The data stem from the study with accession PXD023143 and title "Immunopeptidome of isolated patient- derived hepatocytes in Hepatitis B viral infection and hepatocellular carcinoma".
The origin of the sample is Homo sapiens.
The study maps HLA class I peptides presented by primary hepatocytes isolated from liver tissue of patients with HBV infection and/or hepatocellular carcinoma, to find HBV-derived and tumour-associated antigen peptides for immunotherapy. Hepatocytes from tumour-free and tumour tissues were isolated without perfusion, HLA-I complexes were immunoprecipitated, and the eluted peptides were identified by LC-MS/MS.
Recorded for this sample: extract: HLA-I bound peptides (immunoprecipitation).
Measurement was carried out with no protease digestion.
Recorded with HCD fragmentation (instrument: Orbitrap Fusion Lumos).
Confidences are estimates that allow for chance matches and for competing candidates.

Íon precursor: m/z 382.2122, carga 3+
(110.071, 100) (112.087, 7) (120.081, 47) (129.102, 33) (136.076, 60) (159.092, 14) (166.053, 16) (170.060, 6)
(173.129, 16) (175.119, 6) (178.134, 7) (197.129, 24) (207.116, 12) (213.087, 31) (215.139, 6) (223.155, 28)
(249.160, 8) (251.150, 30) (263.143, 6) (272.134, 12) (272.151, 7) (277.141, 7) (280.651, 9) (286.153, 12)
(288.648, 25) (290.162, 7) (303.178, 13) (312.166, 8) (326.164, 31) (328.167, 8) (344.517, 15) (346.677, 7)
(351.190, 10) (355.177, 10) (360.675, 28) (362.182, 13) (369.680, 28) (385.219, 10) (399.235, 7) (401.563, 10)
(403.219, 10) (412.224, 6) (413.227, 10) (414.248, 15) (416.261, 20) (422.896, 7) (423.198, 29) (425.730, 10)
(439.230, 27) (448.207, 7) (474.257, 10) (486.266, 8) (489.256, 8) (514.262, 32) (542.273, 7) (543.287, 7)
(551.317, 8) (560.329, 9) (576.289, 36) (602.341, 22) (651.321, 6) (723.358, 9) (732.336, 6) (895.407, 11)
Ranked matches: {"REKEWQRL": "90%"}
Chemical formula: C50H81N17O14
Precursor mass error: -0.1 ppm
Backbone bonds with an ion: 4 of 7
Neutral mass: 1143.615 Da
Residues whose order the peaks leave open: R1-E2, Q6-L8
Peak labels:
416.261  y3
602.341  y4
286.153  b2
414.248  b3
543.287  b4
272.151  b4(2+)
399.235  y3-17
263.143  b4-18(2+)
112.087  imm R-17
159.092  imm W